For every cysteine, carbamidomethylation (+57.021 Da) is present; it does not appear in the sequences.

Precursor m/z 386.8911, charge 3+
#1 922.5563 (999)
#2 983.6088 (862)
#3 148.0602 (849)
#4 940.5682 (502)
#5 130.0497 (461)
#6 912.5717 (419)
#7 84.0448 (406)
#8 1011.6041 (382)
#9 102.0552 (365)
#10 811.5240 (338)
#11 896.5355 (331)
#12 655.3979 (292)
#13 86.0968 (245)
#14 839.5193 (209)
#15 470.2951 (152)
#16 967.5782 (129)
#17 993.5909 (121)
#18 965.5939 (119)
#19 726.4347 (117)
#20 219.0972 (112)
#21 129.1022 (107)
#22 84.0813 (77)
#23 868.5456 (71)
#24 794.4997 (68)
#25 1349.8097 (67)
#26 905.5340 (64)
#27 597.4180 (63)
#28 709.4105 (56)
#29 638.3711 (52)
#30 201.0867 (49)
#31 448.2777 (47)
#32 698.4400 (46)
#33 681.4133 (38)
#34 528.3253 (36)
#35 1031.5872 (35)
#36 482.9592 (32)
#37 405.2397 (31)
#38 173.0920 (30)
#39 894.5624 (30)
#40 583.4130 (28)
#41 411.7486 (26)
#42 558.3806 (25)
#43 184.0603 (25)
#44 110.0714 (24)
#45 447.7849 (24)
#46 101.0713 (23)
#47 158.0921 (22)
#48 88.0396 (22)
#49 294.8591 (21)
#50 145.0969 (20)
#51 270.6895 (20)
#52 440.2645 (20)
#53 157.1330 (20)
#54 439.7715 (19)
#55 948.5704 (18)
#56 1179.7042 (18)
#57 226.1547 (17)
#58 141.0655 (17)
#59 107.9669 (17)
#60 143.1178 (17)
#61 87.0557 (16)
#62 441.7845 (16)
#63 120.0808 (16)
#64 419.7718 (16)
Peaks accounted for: y_1 +E 148.06, y_2 +A 219.10, b_4^2 270.69, b_5 +D 655.40, b_6 +A 726.43, b_7 +L 839.52, b_8 +T 940.57, b_9 +A 1011.60, y_1-H2O 130.05, y_2-H2O 201.09, b_5-NH3 638.37, b_6-NH3 709.41, b_7-NH3^2 411.75, b_8-H2O 922.56, b_9-H2O 993.59, a_6 698.44, a_7 811.52, a_8 912.57, a_9 983.61, int TA-CO 145.10, int TA 173.09, immonium E-H2O 84.04, immonium K-NH3 84.08, immonium L/I 86.10, immonium D 88.04, immonium E 102.06
Hits:
#1 KRVRDALTAE | 99%
PTMs: none | Elemental formula: C48H87N17O16 | Explained intensity: 79% | Backbone bonds with an ion: 6 of 9 | Species: Homo sapiens | Residues whose order the peaks leave open: K1-R4

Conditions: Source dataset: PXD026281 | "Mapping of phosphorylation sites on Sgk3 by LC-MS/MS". Organism(s): Homo sapiens. The study maps phosphorylation sites on recombinant human Sgk3 kinase purified from two expression hosts, insect Sf9 cells and human HEK 293T cells, to check stimulation loop, turn motif and hydrophobic motif phosphorylation. Each purified protein was digested with GluC and analysed by LC-MS/MS. Affinity- and ion-exchange-purified Sgk3 was reduced, alkylated with iodoacetamide, digested with GluC in urea/ammonium bicarbonate, and desalted on C18 stagetips. Nano-LC on a C18 column with a 60 min gradient, then data-dependent HCD on a Q Exactive HF or HF-X. Peptides were generated by digestion with Glu-C. Fragment peaks have been charge-reduced to 1+ wherever their charge could be determined.